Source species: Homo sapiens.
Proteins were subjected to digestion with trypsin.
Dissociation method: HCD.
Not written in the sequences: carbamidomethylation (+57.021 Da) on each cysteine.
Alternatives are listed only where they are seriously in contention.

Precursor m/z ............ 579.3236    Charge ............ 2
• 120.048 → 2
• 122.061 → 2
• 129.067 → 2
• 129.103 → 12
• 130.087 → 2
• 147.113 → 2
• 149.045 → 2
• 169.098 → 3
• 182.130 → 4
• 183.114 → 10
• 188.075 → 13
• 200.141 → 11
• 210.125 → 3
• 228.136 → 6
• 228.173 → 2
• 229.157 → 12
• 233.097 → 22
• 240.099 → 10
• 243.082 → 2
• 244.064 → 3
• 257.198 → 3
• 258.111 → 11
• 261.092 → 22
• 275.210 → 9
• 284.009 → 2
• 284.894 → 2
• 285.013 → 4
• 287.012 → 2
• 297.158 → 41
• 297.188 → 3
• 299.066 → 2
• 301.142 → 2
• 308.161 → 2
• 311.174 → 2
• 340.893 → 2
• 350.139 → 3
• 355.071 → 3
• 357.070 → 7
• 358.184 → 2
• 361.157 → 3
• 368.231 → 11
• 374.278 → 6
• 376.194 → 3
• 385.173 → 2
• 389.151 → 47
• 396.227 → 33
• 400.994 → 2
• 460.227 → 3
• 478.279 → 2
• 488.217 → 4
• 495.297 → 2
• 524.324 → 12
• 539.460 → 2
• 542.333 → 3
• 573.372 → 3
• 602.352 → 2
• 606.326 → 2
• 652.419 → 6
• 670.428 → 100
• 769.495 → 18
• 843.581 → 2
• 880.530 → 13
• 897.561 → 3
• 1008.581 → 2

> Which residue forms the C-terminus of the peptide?
Lysine [K].

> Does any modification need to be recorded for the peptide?
None to report.

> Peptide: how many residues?
10 amino acid residues.

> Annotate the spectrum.
y1 = 147.113, y2 = 275.210, y3 = 374.278, y5 = 573.372, y6 = 670.428, y7 = 769.495, y8 = 897.561, b2 = 261.092, b3 = 389.151, b4 = 488.217, y1-H2O = 129.103, y1-NH3 = 130.087, y2-H2O = 257.198, y8-NH3 = 880.530, y9-H2O = 1008.581, b2-H2O = 243.082, a2 = 233.097, a3 = 361.157, a4 = 460.227, internal PA = 169.098, internal QV-CO = 200.141, internal QV = 228.136, internal VK = 228.173, internal EQ-H2O = 240.099, internal EQ = 258.111, internal PAQ = 297.158, internal QVPA = 396.227, internal PAQVK = 524.324

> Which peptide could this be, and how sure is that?
MEQVPAQVKK (high)